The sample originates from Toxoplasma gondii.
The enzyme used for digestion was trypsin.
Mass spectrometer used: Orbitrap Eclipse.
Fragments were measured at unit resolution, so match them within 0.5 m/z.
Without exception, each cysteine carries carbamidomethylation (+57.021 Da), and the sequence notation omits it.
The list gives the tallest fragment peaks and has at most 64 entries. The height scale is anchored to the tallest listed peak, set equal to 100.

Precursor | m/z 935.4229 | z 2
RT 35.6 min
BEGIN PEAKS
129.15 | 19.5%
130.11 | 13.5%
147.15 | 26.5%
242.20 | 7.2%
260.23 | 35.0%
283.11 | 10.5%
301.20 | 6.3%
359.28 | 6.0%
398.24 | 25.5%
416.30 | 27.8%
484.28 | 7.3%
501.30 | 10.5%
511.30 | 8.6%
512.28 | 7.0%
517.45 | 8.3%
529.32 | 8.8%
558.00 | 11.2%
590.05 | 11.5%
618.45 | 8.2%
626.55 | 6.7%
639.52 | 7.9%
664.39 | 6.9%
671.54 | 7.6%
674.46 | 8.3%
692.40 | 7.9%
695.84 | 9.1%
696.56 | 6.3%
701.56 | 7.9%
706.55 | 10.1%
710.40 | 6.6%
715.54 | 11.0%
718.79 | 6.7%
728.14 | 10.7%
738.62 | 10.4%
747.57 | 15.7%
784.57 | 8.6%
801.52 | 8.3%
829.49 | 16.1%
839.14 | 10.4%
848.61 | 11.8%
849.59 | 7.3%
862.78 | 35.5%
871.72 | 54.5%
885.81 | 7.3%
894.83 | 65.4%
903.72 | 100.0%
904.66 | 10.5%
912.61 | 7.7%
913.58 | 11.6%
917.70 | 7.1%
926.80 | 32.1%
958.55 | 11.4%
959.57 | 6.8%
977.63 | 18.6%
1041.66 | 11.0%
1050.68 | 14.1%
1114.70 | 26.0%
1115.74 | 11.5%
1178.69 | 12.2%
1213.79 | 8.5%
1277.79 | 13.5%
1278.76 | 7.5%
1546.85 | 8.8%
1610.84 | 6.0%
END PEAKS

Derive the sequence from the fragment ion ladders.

Neutral precursor mass: 1868.831 Da, from m/z 935.4229 at charge 2+.

From the C-terminus, the y series, with water plus one proton (19.018) as its origin:
y1 147.15: +128.13 = K/Q
y2 260.23: +113.08 = L/I
y3 359.28: +99.05 = V
y5 517.45: +158.17 = a gap, perhaps A + S, or G + T
y6 618.45: +101.00 = T
y8 912.61: +294.16 = a gap, perhaps F + F, or F + M(+15.99), or M + Y, or M(+15.99) + M(+15.99)
y9 1041.66: +129.05 = E
y10 1178.69: +137.03 = H
From the last y ion to the intact peptide (MH+): 691.15 = a gap, left open

b series (read from the N-terminus; start 1.007, a proton):
b(n) 301.20: +300.19 = a gap, perhaps H + Y, or N + W
b(n) 416.30: +115.10 = D
b(n) 529.32: +113.02 = L/I
b(n) 692.40: +163.08 = Y
b(n) 829.49: +137.09 = H
b(n) 958.55: +129.06 = E
b(n) 1610.84: +652.29 = a gap, left open
Last b ion to whole peptide (MH+, less water): 240.99 = a gap, perhaps K/Q + L/I

Combined: (300.19 Da)DLYHE(294.16 Da)T(158.17 Da)VL(K/Q). These steps give only the mass of each gap. L is written for L/I.

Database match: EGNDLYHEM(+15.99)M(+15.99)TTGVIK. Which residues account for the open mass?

300.19 = EGN (calculated 300.107)
294.16 = M(+15.99)M(+15.99) (calculated 294.071)
158.17 = TG (calculated 158.069)
Peptide mass: 1868.828 Da (calculated).

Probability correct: 99%
What each peak is: 147.15 y(1), 260.23 y(2), 359.28 y(3), 517.45 y(5), 618.45 y(6), 912.61 y(8), 1041.66 y(9), 1178.69 y(10), 590.05 y(10)^2, 671.54 y(11)^2, 301.20 b(3), 416.30 b(4), 529.32 b(5), 692.40 b(6), 829.49 b(7), 958.55 b(8), 1610.84 b(14), 862.78 b(15)^2, 129.15 y(1)-18, 242.20 y(2)-18, 747.57 y(7)-18, 283.11 b(3)-18, 398.24 b(4)-18, 511.30 b(5)-18, 674.46 b(6)-18, 501.30 a(5), 664.39 a(6), 801.52 a(7), 728.14 y(12)^2 or b(12)^2, 926.80 parent-18^2, 959.57 b(8) 13C